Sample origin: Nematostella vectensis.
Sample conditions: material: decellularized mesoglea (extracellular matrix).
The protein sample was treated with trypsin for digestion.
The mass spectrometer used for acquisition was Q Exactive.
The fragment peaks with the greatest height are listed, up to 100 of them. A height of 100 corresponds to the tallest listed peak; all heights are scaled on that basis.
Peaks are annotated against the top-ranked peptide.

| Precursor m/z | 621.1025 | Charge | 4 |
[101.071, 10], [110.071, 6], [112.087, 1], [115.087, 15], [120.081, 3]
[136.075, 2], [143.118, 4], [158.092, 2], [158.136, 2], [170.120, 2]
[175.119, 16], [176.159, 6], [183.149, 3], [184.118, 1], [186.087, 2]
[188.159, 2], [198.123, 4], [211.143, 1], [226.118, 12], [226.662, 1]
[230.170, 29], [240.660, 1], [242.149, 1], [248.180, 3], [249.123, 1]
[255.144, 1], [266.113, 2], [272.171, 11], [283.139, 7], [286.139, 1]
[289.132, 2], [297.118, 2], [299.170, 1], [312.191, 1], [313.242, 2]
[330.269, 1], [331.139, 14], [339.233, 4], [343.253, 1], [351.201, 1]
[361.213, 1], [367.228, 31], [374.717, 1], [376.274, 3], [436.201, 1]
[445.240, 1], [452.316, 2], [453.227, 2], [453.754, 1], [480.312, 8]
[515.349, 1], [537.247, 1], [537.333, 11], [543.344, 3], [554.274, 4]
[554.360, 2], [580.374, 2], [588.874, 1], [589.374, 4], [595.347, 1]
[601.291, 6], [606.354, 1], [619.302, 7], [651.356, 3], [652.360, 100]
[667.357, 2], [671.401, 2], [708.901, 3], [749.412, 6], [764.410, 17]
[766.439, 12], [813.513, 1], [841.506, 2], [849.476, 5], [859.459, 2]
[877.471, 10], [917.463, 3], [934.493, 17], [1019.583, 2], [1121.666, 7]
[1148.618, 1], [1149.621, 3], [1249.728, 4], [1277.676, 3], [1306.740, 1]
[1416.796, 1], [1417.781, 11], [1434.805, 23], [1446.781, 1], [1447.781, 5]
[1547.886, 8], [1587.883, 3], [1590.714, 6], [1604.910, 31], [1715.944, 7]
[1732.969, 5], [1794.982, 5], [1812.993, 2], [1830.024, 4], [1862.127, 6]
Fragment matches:
mz,ion
652.360,b4
1604.910,y12
367.228,b1
230.170,intact tag
1434.805,y10
934.493,b7
764.410,y6
175.119,y1
226.118,PQ internal
1417.781,y10-NH3
537.333,b3
101.071,imm Q
877.471,b6
480.312,b2
1547.886,y11
1121.666,y7
1715.944,y13-NH3
283.139,PQG internal
749.412,b5
110.071,imm H
1732.969,y13
849.476,a6
1830.024,y14
198.123,PQ-CO internal
554.274,y4
1249.728,y8
339.233,a1
543.344,GQK(+229.16) internal
1587.883,y12-NH3
120.081,imm F
917.463,b7-NH3
708.901,y10-H2O++
183.149,PI-CO internal
158.092,y1-NH3
1812.993,y14-NH3
859.459,b6-H2O
289.132,y2-NH3
186.087,QG internal
452.316,a2
671.401,QGQK(+229.16) internal
453.227,y3
667.357,y5
240.660,b2++
112.087,imm R-NH3
436.201,y3-NH3
299.170,QGL internal
184.118,b1++
286.139,IGD internal
211.143,PI internal
312.191,PIT internal
1306.740,y9
242.149,LQ internal
1416.796,y10-H2O
537.247,y4-NH3
249.123,TF internal
Call: (+229.16)-HIGDPQGLQGQK(+229.16)PITFMR [very strong]
Modified residues: a TMT 6/10/11-plex tag on the N-terminus and a TMT 6/10/11-plex tag on K12
Chemical formula: C105[13C]8H183N29[15N]2O29S
Monoisotopic mass: 2480.3728 Da
Precursor error: +3.3 ppm
Explained intensity: 74%
Backbone bonds with an ion: 16 of 17
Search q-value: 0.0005
Protein match: alanine transaminase (NEMVEDRAFT_v1g235651, A7SLG7)
Residues: 60-77
Residues whose order the peaks leave open: F16-M17